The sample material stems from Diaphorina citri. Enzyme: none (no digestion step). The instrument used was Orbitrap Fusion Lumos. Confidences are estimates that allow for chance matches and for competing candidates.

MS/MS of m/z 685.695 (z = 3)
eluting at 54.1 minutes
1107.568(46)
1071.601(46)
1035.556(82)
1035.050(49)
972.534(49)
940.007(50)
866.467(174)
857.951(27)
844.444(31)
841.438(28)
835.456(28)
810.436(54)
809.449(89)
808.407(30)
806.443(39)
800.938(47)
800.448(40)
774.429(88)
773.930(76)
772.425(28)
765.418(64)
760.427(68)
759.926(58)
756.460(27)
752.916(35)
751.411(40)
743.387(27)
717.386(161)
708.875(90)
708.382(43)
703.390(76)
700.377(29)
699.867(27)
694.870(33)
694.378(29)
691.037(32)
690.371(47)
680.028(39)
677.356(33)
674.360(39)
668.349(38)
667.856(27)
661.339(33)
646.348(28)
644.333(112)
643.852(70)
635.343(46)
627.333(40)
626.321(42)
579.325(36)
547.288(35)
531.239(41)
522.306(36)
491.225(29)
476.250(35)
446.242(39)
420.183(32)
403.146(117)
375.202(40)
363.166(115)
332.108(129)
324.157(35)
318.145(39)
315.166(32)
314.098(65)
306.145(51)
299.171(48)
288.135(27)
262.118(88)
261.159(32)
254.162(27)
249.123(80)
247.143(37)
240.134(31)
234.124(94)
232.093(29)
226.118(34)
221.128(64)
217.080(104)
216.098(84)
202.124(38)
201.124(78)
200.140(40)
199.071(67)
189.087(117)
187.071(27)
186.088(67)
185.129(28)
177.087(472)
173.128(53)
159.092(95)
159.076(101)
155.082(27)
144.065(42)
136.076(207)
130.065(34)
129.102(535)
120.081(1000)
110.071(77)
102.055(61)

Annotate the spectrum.
imm(F) = 120.081, y_2-H2O = 159.076, int. TV-CO = 173.128, y_2 = 177.087, int. LA = 185.129, int. AN = 186.088, int. DA = 187.071, a_2 = 189.087, b_2-H2O = 199.071, int. AK = 200.140, int. TV = 201.124, int. TN = 216.098, b_2 = 217.080, int. FT-CO = 221.128, int. NF-CO = 234.124, int. FT = 249.123, int. FL = 261.159, int. NF = 262.118, int. LAN = 299.171, y_3-H2O = 306.145, b_3-H2O = 314.098, int. DAK = 315.166, y_3 = 324.157, b_3 = 332.108, int. TNF = 363.166, int. NFL = 375.202, b_4 = 403.146, y_4-H2O = 420.183, int. NFLA = 446.242, int. TNFL = 476.250, y_5-H2O = 491.225, b_5 = 531.239, b_6-H2O = 626.321, b_12-NH3++ = 635.343, b_12++ = 643.852, b_6 = 644.333, prec-NH3+++ = 680.028, b_13-H2O++ = 708.382, b_13-NH3++ = 708.875, b_13++ = 717.386, b_14-NH3++ = 765.418, b_7 = 772.425, b_14++ = 773.930, b_14++ isotope = 774.429, b_15-H2O++ = 800.448, b_15-NH3++ = 800.938, b_15++ = 809.449, b_16-NH3++ = 857.951, b_16++ = 866.467, b_17++ = 940.007, b_9 = 972.534, b_10 = 1071.601

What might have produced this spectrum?
DTDAKLKTVVTNFLANFTG - 99%